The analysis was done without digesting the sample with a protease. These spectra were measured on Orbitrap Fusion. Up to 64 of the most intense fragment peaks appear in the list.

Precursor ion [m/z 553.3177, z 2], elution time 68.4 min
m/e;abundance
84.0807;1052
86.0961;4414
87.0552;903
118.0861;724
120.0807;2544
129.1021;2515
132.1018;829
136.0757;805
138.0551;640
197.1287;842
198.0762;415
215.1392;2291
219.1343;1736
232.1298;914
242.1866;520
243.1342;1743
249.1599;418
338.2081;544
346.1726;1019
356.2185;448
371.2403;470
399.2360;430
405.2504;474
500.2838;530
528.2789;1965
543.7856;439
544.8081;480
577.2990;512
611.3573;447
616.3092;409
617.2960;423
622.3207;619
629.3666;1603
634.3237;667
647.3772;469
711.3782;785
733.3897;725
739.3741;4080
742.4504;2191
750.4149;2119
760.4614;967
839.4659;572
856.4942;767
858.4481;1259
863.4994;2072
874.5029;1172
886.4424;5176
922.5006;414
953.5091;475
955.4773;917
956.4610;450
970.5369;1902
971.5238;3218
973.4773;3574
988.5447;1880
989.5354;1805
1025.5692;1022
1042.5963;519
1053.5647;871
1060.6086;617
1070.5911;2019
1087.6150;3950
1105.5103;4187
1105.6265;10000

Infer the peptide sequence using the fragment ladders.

The neutral mass calculated from the precursor m/z 553.3177 and charge 2+ is 1104.621 Da.

Here is the y series, read from the C-terminus and starting from water plus a proton (19.018):
y1 118.0861: +99.0683 = V
y2 232.1298: +114.0437 = N
y3 346.1726: +114.0428 = N
y5 622.3207: +276.1481 = a mass that would fit L/I + Y
y6 750.4149: +128.0942 = K
y7 863.4994: +113.0845 = L/I
Between the last y ion and the whole peptide (MH+): 242.13 = a mass that would fit E + L/I, or K + N

Starting from a proton (1.007), the b series reads from the N-terminus:
b2 243.1342: +242.1269 = a mass that would fit E + L/I, or K + N
b3 356.2185: +113.0843 = L/I
b5 647.3772: +291.1587 = a mass that would fit K + Y
b6 760.4614: +113.0842 = L/I
b7 874.5029: +114.0415 = N
b8 988.5447: +114.0418 = N
Difference between MH+ less water and the last b ion: 99.07 = V

Across the two ladders, b 647.3772 to the complement of y 622.3207: 163.06 = Y

The steps fix [gap 242.1269]LKYLNNV, where a mass stands for residues that they leave open. Mass does not tell L from I, so L stands for either.

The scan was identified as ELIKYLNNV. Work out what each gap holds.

242.1269 Da is EL, whose residues add up to 242.127.
The peptide's calculated mass is 1104.618 Da.

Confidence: 99%
Explained peaks: imm. K-NH3 = 84.0807, imm. L/I = 86.0961, imm. N = 87.0552, y1 = 118.0861, imm. Y = 136.0757, a2 = 215.1392, y2 = 232.1298, b2 = 243.1342, b3-H2O = 338.2081, y3 = 346.1726, b3 = 356.2185, internal-IKY = 405.2504, precursor-NH3^2 = 544.8081, y5 = 622.3207, b5-H2O = 629.3666, b5 = 647.3772, y6-NH3 = 733.3897, b6-H2O = 742.4504, y6 = 750.4149, b6 = 760.4614, b7-H2O = 856.4942, y7 = 863.4994, b7 = 874.5029, b8-H2O = 970.5369, b8-NH3 = 971.5238, b8 = 988.5447, precursor = 1105.6265
Further peaks fit a co-eluting peptide: RLEEPNFSL, charge 2, m/z 552.79; its peaks: y1 = 132.1018, y2 = 219.1343, b3 = 399.2360, b4 = 528.2789, y5 = 577.2990, b6 = 739.3741, b7 = 886.4424, b8 = 973.4773